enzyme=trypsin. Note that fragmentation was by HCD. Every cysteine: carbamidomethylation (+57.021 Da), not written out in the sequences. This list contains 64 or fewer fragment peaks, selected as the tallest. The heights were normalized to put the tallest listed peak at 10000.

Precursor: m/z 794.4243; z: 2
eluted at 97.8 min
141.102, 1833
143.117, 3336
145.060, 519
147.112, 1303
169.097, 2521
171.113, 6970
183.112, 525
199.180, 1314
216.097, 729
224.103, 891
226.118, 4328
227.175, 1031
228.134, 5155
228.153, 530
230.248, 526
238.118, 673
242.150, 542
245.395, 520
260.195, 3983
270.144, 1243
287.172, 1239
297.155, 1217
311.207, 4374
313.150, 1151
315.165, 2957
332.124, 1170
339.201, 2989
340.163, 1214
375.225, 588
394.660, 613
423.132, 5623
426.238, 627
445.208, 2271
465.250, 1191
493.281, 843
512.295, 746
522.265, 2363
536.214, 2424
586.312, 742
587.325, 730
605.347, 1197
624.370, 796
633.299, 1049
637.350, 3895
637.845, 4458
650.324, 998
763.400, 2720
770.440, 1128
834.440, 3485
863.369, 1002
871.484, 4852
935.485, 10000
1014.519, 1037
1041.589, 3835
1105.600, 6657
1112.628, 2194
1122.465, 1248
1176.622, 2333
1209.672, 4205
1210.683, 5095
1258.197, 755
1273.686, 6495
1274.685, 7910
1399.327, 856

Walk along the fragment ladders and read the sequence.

The precursor sits at m/z 794.4243 with charge 2+, so the neutral mass is 1586.834 Da.

y ladder as read from the C-terminus, with water plus a proton (19.018) as the base:
y1 147.112: +128.094 = K
y2 260.195: +113.083 = L/I
y3 375.225: +115.030 = D
y4 522.265: +147.040 = M(+15.99)
y5 650.324: +128.059 = Q
y6 763.400: +113.076 = L/I
y7 834.440: +71.040 = A
y8 935.485: +101.045 = T
y10 1105.600: +170.115 = possibly A + V, or G + L/I
y11 1176.622: +71.022 = A
y12 1273.686: +97.064 = P
From the last y ion to the intact peptide (MH+): 314.16 = possibly K + W, or Q + W

b ions in order from the N-terminus, measured from a proton (1.007):
b2 171.113: +170.106 = possibly A + V, or G + L/I
b3 228.134: +57.021 = G
b4 315.165: +87.031 = S

These singly charged ions give only part of the sequence: [gap 170.106]GSPA[gap 170.115]TALQM[Oxidation]DLK. Read L as L or I.

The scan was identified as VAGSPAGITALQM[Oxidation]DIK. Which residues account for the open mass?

170.106 = VA (calculated 170.106)
170.115 = GI (calculated 170.106)
The whole peptide comes to 1586.834 Da, against 1586.834 measured.

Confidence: 0.99
Fragment assignments: 141.102 [int PA-CO] | 143.117 [a2+] | 145.060 [int GS] | 147.112 [y1+] | 169.097 [int PA] | 171.113 [b2+] | 216.097 [int AGS] | 226.118 [int PAG] | 228.134 [b3+] | 242.150 [int LQ] | 260.195 [y2+] | 287.172 [a4+] | 297.155 [b4-H2O+] | 313.150 [int AGSP] | 315.165 [b4+] | 339.201 [int PAGI] | 375.225 [y3+] | 465.250 [b6-H2O+] | 522.265 [y4+] | 605.347 [y12-CH4SO++] | 633.299 [y5-NH3+] | 637.350 [y12++] | 637.845 [y12++ 13C] | 650.324 [y5+] | 763.400 [y6+] | 770.440 [y7-CH4SO+] | 834.440 [y7+] | 871.484 [y8-CH4SO+] | 935.485 [y8+] | 1041.589 [y10-CH4SO+] | 1105.600 [y10+] | 1112.628 [y11-CH4SO+] | 1176.622 [y11+] | 1273.686 [y12+] | 1274.685 [y12+ 13C]